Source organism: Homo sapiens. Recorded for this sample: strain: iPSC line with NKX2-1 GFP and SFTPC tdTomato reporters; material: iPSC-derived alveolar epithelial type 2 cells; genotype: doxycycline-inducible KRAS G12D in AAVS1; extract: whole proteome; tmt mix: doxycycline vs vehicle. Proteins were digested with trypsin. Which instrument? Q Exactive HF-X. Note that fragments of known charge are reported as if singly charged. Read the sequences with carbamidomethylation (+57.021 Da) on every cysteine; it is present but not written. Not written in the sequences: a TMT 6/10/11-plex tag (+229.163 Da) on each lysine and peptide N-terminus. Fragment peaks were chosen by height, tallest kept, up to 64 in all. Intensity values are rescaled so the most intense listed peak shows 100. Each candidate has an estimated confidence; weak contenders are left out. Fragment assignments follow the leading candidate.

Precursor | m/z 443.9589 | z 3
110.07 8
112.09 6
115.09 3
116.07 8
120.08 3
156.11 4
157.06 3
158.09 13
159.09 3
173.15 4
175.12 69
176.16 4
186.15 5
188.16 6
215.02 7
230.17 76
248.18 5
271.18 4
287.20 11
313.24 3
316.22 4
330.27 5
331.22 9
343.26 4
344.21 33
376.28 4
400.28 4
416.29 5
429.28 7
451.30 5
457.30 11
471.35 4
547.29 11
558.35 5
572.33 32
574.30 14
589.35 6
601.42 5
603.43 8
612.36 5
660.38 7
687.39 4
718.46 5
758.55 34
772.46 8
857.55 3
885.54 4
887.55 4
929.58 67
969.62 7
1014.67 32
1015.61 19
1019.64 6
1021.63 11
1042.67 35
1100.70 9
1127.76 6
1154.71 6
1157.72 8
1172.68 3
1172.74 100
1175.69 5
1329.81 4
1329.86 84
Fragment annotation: 175.12 (y1 +R); 758.55 (y4 +KLI); 344.21 (b1 +N); 457.30 (b2 +L); 572.33 (b3 +D); 929.58 (b4 +K); 1042.67 (b5 +L); 158.09 (y1-NH3); 271.18 (y2-NH3); 316.22 (a1); 1014.67 (a5); 1329.86 (precursor); 112.09 (imm. R-NH3); 230.17 (tag ion)
Ranked matches: {"NLDKLIR": "confident"}
Mods: only the fixed ones; Formula: C54[13C]8H110N14[15N]2O15; Precursor error: +0.2 ppm; Source protein: Lysosomal alpha-mannosidase (MAN2B1, O00754); Position in protein: 331-337; Precursor neutral mass: 1328.855 Da